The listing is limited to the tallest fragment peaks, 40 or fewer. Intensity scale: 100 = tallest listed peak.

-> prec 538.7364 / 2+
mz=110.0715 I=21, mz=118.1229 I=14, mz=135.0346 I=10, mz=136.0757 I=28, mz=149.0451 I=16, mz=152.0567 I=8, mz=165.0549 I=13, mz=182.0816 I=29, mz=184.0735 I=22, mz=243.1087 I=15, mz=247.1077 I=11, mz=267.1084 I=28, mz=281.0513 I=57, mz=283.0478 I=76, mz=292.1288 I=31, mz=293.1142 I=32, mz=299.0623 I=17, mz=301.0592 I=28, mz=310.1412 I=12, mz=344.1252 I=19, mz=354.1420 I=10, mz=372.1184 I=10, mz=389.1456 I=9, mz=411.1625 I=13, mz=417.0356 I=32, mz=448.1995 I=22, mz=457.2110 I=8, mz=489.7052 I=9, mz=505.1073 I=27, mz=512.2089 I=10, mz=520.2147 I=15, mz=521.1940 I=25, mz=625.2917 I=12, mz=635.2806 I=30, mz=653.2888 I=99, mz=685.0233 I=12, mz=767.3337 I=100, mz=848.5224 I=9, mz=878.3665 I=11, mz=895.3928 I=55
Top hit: HESGELNQY
ID confidence: secure
Molecular formula: C45H65N13O18; Theoretical neutral mass: 1075.4571 Da; Precursor error: +1.1 ppm; Share of listed intensity explained: 54%; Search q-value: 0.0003; Source protein: Eukaryotic translation initiation factor 3 subunit I (EIF3I, Q13347); Precursor neutral mass: 1075.458 Da
Peak identities:
182.0816 → y1
310.1412 → y2
267.1084 → b2
354.1420 → b3
411.1625 → b4
653.2888 → b6
767.3337 → b7
895.3928 → b8
448.1995 → b8++
292.1288 → y2-H2O
293.1142 → y2-NH3
635.2806 → b6-H2O
878.3665 → b8-NH3
625.2917 → a6
243.1087 → int. NQ
110.0715 → Imm-H
136.0757 → Imm-Y

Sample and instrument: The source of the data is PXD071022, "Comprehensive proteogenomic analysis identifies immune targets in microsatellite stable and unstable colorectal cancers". Origin (species): Homo sapiens. Sample conditions: material: primary tumor tissue (rectum); clinical group: rectum adenocarcinoma; extract: HLA class I peptides (W6/32 immunoprecipitation). No enzymatic digestion preceded the measurement of these peptides. The measurements were made on Orbitrap Ascend.